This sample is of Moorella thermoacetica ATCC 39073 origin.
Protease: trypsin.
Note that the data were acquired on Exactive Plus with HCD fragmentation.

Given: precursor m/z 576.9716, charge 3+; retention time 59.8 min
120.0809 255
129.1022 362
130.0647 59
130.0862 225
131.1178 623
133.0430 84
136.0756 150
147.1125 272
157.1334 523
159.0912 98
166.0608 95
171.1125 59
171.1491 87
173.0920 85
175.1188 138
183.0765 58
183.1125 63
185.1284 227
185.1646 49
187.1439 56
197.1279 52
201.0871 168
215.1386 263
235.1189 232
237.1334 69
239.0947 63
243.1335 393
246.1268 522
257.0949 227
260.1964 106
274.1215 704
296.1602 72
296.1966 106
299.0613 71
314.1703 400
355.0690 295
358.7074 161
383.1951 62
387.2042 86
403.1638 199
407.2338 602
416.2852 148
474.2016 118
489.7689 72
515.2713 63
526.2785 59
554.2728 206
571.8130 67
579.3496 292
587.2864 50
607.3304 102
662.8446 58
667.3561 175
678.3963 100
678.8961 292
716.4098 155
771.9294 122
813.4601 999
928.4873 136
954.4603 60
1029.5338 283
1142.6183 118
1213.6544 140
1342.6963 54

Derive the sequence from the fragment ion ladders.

Precursor: m/z 576.9716; charge: 3+; neutral mass: 1727.893 Da.

We read the y series from the C-terminus, starting from water plus a proton (19.018):
y1 147.1125: +128.0947 = K
y2 260.1964: +113.0839 = L/I
y(n) 416.2852: +156.0888 = a gap that may be R, or G + V (this step gives no order)
y(n) 579.3496: +163.0644 = Y
y(n) 716.4098: +137.0602 = H
y(n) 813.4601: +97.0503 = P
y(n) 928.4873: +115.0272 = D
y(n) 1029.5338: +101.0465 = T
y(n) 1142.6183: +113.0845 = L/I
y(n) 1213.6544: +71.0361 = A
y(n) 1342.6963: +129.0419 = E
Delta (MH+ - last y): 386.20 = a gap, not read here

b series, N-terminal residue first, counted from a proton (1.007):
b2 274.1215: +273.1142 = a gap that may be C(+57.02) + L/I, or S + W (this step gives no order)
b3 387.2042: +113.0827 = L/I
b5 587.2864: +200.0822 = a gap that may be A + E (this step gives no order)

Sequence with mass gaps: [gap 273.1142]LEALTDPHY[gap 156.0888]LK. Each L may be isoleucine.

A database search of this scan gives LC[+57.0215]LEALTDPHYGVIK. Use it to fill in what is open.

LC[+57.0215] weighs 273.115, for the gap of 273.1142.
GV weighs 156.090, for the gap of 156.0888.
Peptide mass: 1727.892 Da (calculated).

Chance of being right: 99%
Annotated peaks: 129.1022 -> y(1)-H2O; 130.0862 -> y(1)-NH3; 133.0430 -> immonium C(cam); 136.0756 -> immonium Y; 147.1125 -> y(1); 157.1334 -> int(AL-CO); 173.0920 -> int(EA-CO); 183.0765 -> int(EA-H2O); 185.1284 -> int(AL); 187.1439 -> int(LT-CO); 197.1279 -> int(LT-H2O); 201.0871 -> int(EA); 215.1386 -> int(LT); 235.1189 -> int(PH); 243.1335 -> int(LE); 246.1268 -> a(2); 260.1964 -> y(2); 274.1215 -> b(2); 296.1602 -> int(LEA-H2O); 314.1703 -> int(LEA); 358.7074 -> y(6) 2+; 387.2042 -> b(3); 403.1638 -> int(C[+57.0215]LE); 407.2338 -> y(7) 2+; 416.2852 -> y(4); 474.2016 -> int(C[+57.0215]LEA); 515.2713 -> y(9) 2+; 554.2728 -> int(PHYGV); 571.8130 -> y(10) 2+; 579.3496 -> y(5); 587.2864 -> b(5); 607.3304 -> y(11) 2+; 662.8446 -> y(12)-H2O 2+; 667.3561 -> int(PHYGVI); 716.4098 -> y(6); 813.4601 -> y(7); 928.4873 -> y(8); 1029.5338 -> y(9); 1142.6183 -> y(10); 1213.6544 -> y(11); 1342.6963 -> y(12)